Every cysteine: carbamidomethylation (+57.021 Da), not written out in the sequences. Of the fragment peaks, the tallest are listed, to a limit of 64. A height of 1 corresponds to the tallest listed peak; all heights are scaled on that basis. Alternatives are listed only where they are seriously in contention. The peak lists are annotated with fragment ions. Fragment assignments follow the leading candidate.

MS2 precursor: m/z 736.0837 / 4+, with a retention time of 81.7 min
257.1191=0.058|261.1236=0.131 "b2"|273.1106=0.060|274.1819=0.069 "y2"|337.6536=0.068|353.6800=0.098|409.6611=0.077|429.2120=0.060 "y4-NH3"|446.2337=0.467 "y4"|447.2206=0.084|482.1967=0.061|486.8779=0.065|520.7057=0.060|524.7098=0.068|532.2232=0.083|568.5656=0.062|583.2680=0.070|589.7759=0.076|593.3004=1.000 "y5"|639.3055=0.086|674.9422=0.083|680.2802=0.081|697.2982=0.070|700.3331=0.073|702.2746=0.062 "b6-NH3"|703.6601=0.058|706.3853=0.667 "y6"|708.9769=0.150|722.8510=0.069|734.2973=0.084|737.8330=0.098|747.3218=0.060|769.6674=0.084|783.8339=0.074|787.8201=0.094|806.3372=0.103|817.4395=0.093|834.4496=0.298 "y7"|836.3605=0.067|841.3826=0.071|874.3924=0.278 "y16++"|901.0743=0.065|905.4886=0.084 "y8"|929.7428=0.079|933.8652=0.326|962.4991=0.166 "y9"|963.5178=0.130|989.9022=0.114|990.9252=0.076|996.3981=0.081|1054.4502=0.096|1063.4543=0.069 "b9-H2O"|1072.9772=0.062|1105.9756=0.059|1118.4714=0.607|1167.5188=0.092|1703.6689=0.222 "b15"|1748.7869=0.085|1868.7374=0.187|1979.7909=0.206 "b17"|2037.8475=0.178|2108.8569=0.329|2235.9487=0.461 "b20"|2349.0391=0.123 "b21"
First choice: LM[Oxidation]NTENNFTLPGADMYLGAQLFDGVR with a calcium ion in place of two protons (+37.947 Da) (unlocalised) (low)

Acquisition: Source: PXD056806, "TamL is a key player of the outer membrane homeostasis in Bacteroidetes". Sample: Flavobacterium johnsoniae. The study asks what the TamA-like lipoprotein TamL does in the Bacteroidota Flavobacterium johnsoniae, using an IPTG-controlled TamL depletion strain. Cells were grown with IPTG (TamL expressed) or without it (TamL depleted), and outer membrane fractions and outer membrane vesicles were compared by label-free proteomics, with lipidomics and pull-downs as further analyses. Conditions of this sample: medium: CYE medium. The sample was digested using trypsin. The mass spectrometer used for acquisition was timsTOF Pro.